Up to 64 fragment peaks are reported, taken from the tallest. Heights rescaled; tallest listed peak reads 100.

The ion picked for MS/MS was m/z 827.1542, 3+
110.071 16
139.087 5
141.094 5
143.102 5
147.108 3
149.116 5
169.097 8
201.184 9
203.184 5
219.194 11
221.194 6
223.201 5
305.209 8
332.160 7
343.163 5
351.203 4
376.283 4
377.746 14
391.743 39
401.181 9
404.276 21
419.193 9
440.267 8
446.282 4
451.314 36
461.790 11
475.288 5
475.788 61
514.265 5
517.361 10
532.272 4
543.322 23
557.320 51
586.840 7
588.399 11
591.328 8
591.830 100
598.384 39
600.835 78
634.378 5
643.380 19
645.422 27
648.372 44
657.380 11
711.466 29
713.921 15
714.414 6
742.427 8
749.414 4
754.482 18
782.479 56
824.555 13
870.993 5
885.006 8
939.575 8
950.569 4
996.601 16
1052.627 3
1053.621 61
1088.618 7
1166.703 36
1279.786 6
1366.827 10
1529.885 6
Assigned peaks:
* 110.071 = imm. H
* 169.097 = internal-PA
* 305.209 = tag ion
* 332.160 = internal-PAY
* 376.283 = a1+
* 391.743 = b5++
* 404.276 = b1+
* 419.193 = internal-PAYS
* 440.267 = b6++
* 451.314 = y1+
* 475.788 = b7++
* 517.361 = b2+
* 532.272 = internal-PAYSI
* 557.320 = b8++
* 588.399 = b3+
* 591.830 = b9-H2O++
* 598.384 = y2+
* 600.835 = b9++
* 645.422 = b4+
* 648.372 = b10-H2O++
* 657.380 = b10++
* 711.466 = y3+
* 713.921 = b11++
* 742.427 = b12++
* 754.482 = a5+
* 782.479 = b5+
* 824.555 = y4+
* 885.006 = b15++
* 939.575 = y5+
* 950.569 = b7+
* 996.601 = y6+
* 1053.621 = y7+
* 1166.703 = y8+
* 1279.786 = y9+
* 1366.827 = y10+
* 1529.885 = y11+
Putative peptide: (itraq8)-VLAGHPAYSILGGDILFK(itraq8) (firm)
Mods: an iTRAQ 8-plex tag on the N-terminus and an iTRAQ 8-plex tag on K18 | Monoisotopic mass: 2478.4460 Da | Precursor error: -2.1 ppm | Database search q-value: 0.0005 | Precursor neutral mass: 2478.441 Da | Residues the ladder does not order: none

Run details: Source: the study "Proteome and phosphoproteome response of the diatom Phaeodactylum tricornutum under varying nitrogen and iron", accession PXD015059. Species: Phaeodactylum tricornutum. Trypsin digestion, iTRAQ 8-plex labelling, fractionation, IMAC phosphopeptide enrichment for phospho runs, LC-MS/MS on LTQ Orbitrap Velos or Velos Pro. Experimental condition: material: cells. Proteolytic enzyme: trypsin. Instrument = LTQ Orbitrap Velos.